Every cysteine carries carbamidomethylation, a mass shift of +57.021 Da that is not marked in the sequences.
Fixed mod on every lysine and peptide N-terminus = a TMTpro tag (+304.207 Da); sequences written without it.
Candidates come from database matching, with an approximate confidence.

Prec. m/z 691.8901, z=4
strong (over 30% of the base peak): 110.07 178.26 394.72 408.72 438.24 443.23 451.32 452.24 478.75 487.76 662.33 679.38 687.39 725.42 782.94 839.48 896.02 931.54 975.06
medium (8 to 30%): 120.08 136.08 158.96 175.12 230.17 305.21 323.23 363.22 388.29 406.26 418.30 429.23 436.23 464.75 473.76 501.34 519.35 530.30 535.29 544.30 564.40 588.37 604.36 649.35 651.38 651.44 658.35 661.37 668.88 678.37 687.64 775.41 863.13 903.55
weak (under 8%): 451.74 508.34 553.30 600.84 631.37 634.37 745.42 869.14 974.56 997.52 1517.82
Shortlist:
1) ITCHSALLDLEKLPEFNR (prob. 0.99)
Modified residues: only the fixed ones | Calculated mass: 2763.5239 Da | Bonds covered: 15 of 17 | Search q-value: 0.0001 | Source protein: Nondiscriminating glutamyl-tRNA synthetase EARS2, mitochondrial (Ears2, Q9CXJ1) | Taxon: Mus musculus | Neutral mass: 2763.531 Da | Residues whose order the peaks leave open: P14-E15, F16-N17
Assignments:
m/z 452.24: b5(2+)
m/z 679.38: b3
m/z 110.07: immonium H
m/z 478.75: b6-H2O(2+)
m/z 443.23: b5-H2O(2+)
m/z 662.33: y5
m/z 487.76: b6(2+)
m/z 839.48: y11(2+)
m/z 975.06: y14(2+)
m/z 725.42: y9(2+)
m/z 931.54: y13(2+)
m/z 896.02: y12(2+)
m/z 408.72: b4(2+)
m/z 782.94: y10(2+)
m/z 687.39: parent-H2O(4+)
m/z 544.30: b7(2+)
m/z 658.35: b9(2+)
m/z 687.64: parent-NH3(4+)
m/z 418.30: b1
m/z 519.35: b2
m/z 305.21: tag ion
m/z 775.41: y6
m/z 668.88: y8(2+)
m/z 651.38: a3
m/z 175.12: y1
m/z 120.08: immonium F
m/z 436.23: y3
m/z 604.36: y7(2+)
m/z 501.34: b2-H2O
m/z 535.29: b7-H2O(2+)
m/z 649.35: b9-H2O(2+)
m/z 661.37: b3-H2O
m/z 600.84: b8(2+)

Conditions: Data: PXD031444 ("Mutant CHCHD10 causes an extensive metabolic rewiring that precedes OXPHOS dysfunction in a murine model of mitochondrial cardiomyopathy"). organism=Mus musculus. Recorded for this sample: material: heart. Proteolysis: trypsin. For these measurements the instrument was Orbitrap Fusion Lumos and fragmentation was done by HCD.